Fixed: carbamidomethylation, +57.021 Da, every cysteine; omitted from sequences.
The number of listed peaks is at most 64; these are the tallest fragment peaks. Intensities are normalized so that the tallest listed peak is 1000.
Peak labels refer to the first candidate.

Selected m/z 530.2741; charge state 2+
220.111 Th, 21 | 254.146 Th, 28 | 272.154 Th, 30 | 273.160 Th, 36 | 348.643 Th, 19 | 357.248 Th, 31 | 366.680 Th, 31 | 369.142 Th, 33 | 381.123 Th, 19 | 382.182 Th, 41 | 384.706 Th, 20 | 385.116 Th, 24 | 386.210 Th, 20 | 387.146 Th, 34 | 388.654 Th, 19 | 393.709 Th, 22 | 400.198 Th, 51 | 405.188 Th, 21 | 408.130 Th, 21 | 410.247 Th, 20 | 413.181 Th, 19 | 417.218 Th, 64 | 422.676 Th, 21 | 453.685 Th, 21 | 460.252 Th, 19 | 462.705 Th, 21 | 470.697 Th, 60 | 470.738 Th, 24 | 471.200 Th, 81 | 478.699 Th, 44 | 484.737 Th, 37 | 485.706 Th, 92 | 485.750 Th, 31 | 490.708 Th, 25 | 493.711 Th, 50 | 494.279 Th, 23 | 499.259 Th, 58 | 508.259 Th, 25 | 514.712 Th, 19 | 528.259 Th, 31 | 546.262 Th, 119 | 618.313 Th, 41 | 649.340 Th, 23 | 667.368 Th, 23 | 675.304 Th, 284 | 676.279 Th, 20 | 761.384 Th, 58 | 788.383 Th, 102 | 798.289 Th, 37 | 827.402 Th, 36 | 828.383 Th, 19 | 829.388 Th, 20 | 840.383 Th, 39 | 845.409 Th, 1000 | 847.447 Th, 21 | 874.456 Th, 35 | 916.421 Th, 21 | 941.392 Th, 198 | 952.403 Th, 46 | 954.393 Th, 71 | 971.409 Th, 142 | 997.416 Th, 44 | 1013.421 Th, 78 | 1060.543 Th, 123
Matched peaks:
254.146: b3-H2O
400.198: y3-NH3
417.218: y3
546.262: y4
675.304: y5
788.383: y6
827.402: y7-H2O
828.383: y7-NH3
829.388: y7-NH3 iso1
845.409: y7
Top candidate: TIGLEEQNR
Confidence in the match: 0.99
Molecular formula: C43H74N14O17
Calculated mass: 1058.5356 Da
Explained intensity: 44%
Organism: Caulobacter vibrioides
Peptide ends: one end was not made by the enzyme

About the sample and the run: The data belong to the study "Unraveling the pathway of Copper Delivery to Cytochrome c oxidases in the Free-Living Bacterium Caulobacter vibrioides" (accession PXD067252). Source organism: Caulobacter vibrioides NA1000. The sample: strain: NA1000; material: whole cells. The protein sample was treated with trypsin for digestion. Spectrometer: timsTOF Pro.